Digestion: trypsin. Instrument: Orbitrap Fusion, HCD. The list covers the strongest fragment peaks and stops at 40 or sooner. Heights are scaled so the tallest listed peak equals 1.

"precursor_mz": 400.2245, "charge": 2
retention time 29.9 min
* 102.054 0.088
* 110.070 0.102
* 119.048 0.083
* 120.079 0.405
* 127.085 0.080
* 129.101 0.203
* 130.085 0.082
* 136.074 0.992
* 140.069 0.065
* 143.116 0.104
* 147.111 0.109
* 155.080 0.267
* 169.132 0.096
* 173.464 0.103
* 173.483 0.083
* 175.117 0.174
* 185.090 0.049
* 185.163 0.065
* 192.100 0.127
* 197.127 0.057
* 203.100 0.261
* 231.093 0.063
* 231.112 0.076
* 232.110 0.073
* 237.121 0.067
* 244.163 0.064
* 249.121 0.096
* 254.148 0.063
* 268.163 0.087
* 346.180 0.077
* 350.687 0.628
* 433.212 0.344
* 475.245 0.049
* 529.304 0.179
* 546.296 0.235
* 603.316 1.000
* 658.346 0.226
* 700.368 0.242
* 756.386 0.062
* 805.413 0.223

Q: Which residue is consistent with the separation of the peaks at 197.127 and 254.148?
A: Taking the difference yields 57.021, in agreement with glycine (G), residue mass 57.021.

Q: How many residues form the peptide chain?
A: Its length is 8 residues.

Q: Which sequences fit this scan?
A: VPGLSGNR
ID confidence: near certain, 99%
Alternative assignments: n/a

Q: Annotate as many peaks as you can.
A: 169.132: a2, 175.117: y1, 197.127: b2, 254.148: b3, 268.163: internal-PGL, 346.180: y3, 350.687: y7^2, 433.212: y4, 546.296: y5, 603.316: y6, 700.368: y7

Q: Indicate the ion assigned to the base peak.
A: Assignment for m/z 603.316: y6, i.e. the last 6 residues (GLSGNR), charge 1+.

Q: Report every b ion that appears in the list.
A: b2 and b3.

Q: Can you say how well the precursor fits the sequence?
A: The calculated m/z equals 400.2247; accordingly, the error equals -0.4 ppm.

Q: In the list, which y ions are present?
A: y1, y3, y4, y5, y6 and y7.